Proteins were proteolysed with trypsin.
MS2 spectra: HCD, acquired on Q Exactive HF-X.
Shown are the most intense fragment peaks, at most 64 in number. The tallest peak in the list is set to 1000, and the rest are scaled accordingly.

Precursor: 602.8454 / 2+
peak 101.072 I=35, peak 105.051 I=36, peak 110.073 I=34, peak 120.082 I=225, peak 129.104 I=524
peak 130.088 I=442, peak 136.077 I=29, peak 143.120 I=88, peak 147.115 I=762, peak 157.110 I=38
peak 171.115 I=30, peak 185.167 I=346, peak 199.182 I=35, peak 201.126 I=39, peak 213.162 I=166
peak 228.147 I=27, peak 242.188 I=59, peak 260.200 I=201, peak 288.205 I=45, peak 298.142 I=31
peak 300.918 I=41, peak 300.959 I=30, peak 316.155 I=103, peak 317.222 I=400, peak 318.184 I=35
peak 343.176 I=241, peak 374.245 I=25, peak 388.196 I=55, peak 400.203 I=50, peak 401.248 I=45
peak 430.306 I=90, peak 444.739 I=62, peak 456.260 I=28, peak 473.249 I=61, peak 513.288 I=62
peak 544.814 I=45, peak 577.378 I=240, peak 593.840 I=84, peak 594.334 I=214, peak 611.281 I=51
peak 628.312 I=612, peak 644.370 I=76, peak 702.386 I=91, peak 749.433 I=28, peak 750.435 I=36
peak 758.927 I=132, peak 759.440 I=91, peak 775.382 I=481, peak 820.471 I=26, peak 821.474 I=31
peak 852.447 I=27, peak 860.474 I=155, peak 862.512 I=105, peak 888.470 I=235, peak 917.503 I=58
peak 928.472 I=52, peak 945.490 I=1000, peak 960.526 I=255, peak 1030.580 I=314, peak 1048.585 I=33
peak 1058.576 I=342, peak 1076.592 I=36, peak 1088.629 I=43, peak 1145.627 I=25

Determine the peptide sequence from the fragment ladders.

Neutral mass 1203.676 Da (precursor m/z 602.8454, 2+).

y ladder as read from the C-terminus, with water plus a proton (19.018) as the base:
y1 147.115: +128.097 = K
y2 260.200: +113.085 = L/I
y3 317.222: +57.022 = G
y4 430.306: +113.084 = L/I
y5 577.378: +147.072 = F
y7 749.433: +172.055 = a gap, perhaps D + G
y8 862.512: +113.079 = L/I
y 1048.585: +186.073 = a gap, perhaps W, or A + D, or E + G
Interval from the last y ion to the full peptide (MH+): 156.10 = R

b ladder from the N-terminus, baseline proton = 1.007:
b2 228.147: +227.140 = a gap, perhaps A + R, or L/I + N, or Q + V
b3 343.176: +115.029 = D
b4 456.260: +113.084 = L/I
b5 513.288: +57.028 = G
b6 628.312: +115.024 = D
b7 775.382: +147.070 = F
b8 888.470: +113.088 = L/I
b9 945.490: +57.020 = G
b10 1058.576: +113.086 = L/I
Between the last b ion and the whole peptide (MH+ - H2O): 128.10 = K

Between the cleavages of b 228.147 and y 1048.585, by the precursor mass: 71.04 = A

With a calculated mass of 1203.661 Da, RADLGDFLGIK is the matched peptide. The mass differences alone cannot distinguish L from I.

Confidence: very strong
Labelled peaks:
- 945.490: b9
- 147.115: y1
- 628.312: b6
- 129.104: y1-H2O
- 775.382: b7
- 130.088: y1-NH3
- 317.222: y3
- 1058.576: b10
- 1030.580: a10
- 343.176: b3
- 577.378: y5
- 888.470: b8
- 120.082: immonium F
- 594.334: p-NH3++
- 260.200: y2
- 860.474: a8
- 862.512: y8
- 430.306: y4
- 143.120: int(LG-CO)
- 593.840: p-H2O++
- 444.739: b8++
- 513.288: b5
- 473.249: b9++
- 242.188: y2-H2O
- 388.196: b7++
- 928.472: b9-NH3
- 611.281: b6-NH3
- 318.184: int(FLG)
- 1048.585: y10
- 171.115: int(LG)
- 456.260: b4
- 749.433: y7
- 228.147: b2